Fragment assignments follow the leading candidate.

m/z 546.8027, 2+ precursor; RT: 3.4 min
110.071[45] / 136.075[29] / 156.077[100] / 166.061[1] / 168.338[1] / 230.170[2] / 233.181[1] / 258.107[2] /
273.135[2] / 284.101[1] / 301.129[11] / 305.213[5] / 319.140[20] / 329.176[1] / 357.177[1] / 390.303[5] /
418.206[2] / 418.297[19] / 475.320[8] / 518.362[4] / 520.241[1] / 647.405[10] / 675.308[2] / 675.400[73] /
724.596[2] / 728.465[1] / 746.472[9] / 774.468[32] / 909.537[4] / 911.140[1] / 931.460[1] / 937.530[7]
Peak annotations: 156.077 (y1), 675.400 (b4), 110.071 (imm(H)), 774.468 (b5), 136.075 (imm(Y)), 319.140 (y2), 418.297 (b1), 301.129 (y2-H2O), 647.405 (a4), 746.472 (a5), 475.320 (b2), 937.530 (b6), 390.303 (a1), 305.213 (cleaved tag), 518.362 (a3), 909.537 (a6), 418.206 (y3), 258.107 (internal-GAE), 675.308 (y6), 357.177 (internal-GAEV)
Proposed sequence: [+304.2071]-IGAEVYH (moderate); or [+304.2071]-LGAEVYH (very low)
The I/L forms fit the peaks equally well.
Neutral mass: 1091.591 Da

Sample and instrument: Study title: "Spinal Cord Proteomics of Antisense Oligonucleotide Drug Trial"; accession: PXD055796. organism=Homo sapiens. Recorded for this sample: run type: fraction series; material: spinal cord tissue; extract: high-pH reversed-phase peptide fraction; fraction: 62. The digesting enzyme was trypsin. Spectra from Orbitrap Astral, fragmentation method HCD.